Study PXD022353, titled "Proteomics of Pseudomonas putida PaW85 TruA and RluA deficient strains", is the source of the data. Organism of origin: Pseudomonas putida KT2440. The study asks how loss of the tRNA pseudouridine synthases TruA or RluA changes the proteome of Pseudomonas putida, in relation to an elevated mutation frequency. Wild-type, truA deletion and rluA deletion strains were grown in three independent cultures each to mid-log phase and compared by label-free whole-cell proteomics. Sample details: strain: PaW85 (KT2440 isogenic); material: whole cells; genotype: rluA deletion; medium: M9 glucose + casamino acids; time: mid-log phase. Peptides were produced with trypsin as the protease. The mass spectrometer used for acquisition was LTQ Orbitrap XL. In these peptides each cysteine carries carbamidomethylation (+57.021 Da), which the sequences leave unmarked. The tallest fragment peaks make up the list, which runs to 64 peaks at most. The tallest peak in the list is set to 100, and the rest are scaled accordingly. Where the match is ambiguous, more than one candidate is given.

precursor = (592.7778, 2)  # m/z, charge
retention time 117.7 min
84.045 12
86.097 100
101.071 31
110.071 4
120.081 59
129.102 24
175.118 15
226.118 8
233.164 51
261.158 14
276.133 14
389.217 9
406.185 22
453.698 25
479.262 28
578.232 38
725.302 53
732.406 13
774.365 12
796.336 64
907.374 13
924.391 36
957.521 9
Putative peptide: IFQAFGDACR [0.99]
PTMs: only the fixed ones
Formula: C52H77N15O15S
Theoretical neutral mass: 1183.5444 Da
Precursor mass error: -2.9 ppm
Intensity explained: 85%
Taxon: Pseudomonas putida
Observed mass: 1183.541 Da
Order taken from the database: I1-F2, G6-D7, A8-C9
Ion assignments:
84.045 12 Q-NH3 immonium
86.097 100 L/I immonium
101.071 31 Q immonium
110.071 4 n/a
120.081 59 F immonium
129.102 24 n/a
175.118 15 y1
226.118 8 n/a
233.164 51 a2
261.158 14 b2
276.133 14 internal FQ
389.217 9 b3
406.185 22 y3
453.698 25 y8-H2O++
479.262 28 n/a
578.232 38 y5
725.302 53 y6
732.406 13 n/a
774.365 12 n/a
796.336 64 y7
907.374 13 y8-NH3
924.391 36 y8
957.521 9 n/a